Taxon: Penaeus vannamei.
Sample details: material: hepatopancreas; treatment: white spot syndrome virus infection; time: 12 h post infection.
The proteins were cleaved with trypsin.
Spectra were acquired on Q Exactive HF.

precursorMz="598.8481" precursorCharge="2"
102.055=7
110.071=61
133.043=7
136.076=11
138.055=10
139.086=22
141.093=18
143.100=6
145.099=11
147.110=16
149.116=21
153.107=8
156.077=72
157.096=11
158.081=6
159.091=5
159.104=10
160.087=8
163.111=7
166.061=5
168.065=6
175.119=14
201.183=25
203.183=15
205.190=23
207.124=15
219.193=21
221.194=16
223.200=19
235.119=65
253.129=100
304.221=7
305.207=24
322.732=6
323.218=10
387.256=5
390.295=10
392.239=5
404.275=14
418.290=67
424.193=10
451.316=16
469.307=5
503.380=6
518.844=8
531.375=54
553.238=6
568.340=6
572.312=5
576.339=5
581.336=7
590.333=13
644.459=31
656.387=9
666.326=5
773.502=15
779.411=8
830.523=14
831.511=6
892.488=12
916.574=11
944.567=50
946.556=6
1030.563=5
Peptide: (itraq8)-LLIEGNPH
Est. probability: 99%
Modifications: an iTRAQ 8-plex tag on the N-terminus; Molecular formula: C47[13C]7H89N14[15N]O15; Monoisotopic mass: 1195.6868 Da; Error: -4.3 ppm; Intensity explained: 55%; Cleavages seen: 7 of 7; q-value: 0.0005; Protein: Oplophorus-luciferin 2-monooxygenase non-catalytic subunit (C7M84_002442, A0A423TQX8); Location: 98-105; Organism: Penaeus vannamei; Cleavage: one end was not made by the enzyme; Stretches of unproven order: none
Fragment annotation: 156.08 (y1); 253.13 (y2); 424.19 (y4); 553.24 (y5); 666.33 (y6); 779.41 (y7); 418.29 (b1); 531.38 (b2); 644.46 (b3); 773.50 (b4); 830.52 (b5); 944.57 (b6); 235.12 (y2-H2O); 390.30 (a1); 503.38 (a2); 916.57 (a6); 590.33 (precursor-NH3^2+); 102.06 (imm. E); 110.07 (imm. H)